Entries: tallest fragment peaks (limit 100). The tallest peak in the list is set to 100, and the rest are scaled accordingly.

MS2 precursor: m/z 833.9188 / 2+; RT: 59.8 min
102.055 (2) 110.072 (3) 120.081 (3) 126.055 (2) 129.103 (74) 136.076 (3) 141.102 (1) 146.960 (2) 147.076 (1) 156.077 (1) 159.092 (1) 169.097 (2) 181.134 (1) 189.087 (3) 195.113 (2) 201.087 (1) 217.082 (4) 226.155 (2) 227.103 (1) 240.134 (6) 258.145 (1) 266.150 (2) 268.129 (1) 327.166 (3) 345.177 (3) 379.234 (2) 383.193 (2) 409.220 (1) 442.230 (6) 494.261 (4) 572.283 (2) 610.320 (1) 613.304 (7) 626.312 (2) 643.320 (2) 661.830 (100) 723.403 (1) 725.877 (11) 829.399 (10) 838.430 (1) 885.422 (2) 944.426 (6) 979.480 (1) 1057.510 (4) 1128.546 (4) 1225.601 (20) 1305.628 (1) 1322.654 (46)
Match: SEKPPAIDWAYYRA
Estimated confidence: confident, 99%
Modified residues: none
Error: +4.8 ppm
Bonds covered: 10 of 13
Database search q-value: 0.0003
From protein: ATP synthase peripheral stalk subunit d, mitochondrial (Atp5pd, Q9DCX2)
Order not fixed by the main ion series: S1-E2, Y12-A14
What each peak is: 661.830 is y11 2+, 1322.654 is y11, 1225.601 is y10, 725.877 is y12 2+, 829.399 is y6, 613.304 is y10 2+, 944.426 is y7, 240.134 is internal-EK-H2O, 442.230 is b4, 217.082 is b2, 1057.510 is y8, 494.261 is internal-PPAID, 1128.546 is y9, 136.076 is Y immonium, 189.087 is a2, 327.166 is b3-H2O, 345.177 is b3, 169.097 is internal-PA, 102.055 is E immonium, 266.150 is internal-PPA, 643.320 is y5, 572.283 is y4, 379.234 is internal-PPAI, 195.113 is internal-PP, 226.155 is internal-KP, 838.430 is b8, 723.403 is b7, 409.220 is y3, 141.102 is internal-PA-CO, 159.092 is W immonium, 1305.628 is y11-NH3, 610.320 is b6, 258.145 is internal-EK

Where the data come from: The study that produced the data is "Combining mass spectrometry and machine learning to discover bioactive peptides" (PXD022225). Derived from Mus musculus. Experimental condition: material: brain; strain: C57BL/KS; genotype: Lepr db/+; health: lean control; time: age 15 weeks. A protease was not used on the sample before the peptides were measured. Fragmentation: HCD.